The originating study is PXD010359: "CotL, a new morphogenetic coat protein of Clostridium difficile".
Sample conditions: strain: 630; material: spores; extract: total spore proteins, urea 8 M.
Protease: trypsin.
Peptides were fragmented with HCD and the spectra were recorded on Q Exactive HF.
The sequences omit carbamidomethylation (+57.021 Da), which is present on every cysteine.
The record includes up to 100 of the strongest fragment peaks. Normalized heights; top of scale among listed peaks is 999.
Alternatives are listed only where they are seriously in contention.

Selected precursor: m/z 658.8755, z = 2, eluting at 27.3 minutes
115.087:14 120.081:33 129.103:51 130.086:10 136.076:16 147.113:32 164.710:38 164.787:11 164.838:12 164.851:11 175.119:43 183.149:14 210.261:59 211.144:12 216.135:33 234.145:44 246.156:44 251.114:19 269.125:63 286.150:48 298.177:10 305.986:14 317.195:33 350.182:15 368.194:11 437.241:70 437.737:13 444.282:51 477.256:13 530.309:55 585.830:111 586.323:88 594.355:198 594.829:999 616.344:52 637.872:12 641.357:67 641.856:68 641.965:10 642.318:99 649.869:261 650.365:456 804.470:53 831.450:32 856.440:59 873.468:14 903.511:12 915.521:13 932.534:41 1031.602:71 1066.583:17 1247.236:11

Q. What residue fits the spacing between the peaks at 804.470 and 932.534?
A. The observed gap, 128.064, agrees with the residue mass of glutamine (Q), 128.059.

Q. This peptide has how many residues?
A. Its length is 11 residues.

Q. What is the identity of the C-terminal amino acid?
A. K (lysine).

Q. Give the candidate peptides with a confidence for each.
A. ERVQFGRPLSK [0.99]

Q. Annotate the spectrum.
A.
147.113,y1+
234.145,y2+
444.282,y4+
804.470,y7+
932.534,y8+
1031.602,y9+
594.355,y10++
286.150,b2+
873.468,b7+
437.241,b7++
585.830,b10++
129.103,y1-H2O+
130.086,y1-NH3+
216.135,y2-H2O+
269.125,b2-NH3+
368.194,b3-NH3+
350.182,b6-H2O++
856.440,b7-NH3+
477.256,b8-NH3++
1066.583,b9-NH3+
649.869,precursor-H2O++
650.365,precursor-NH3++
183.149,int(PL-CO)
211.144,int(PL)
298.177,int(PLS)
120.081,F immonium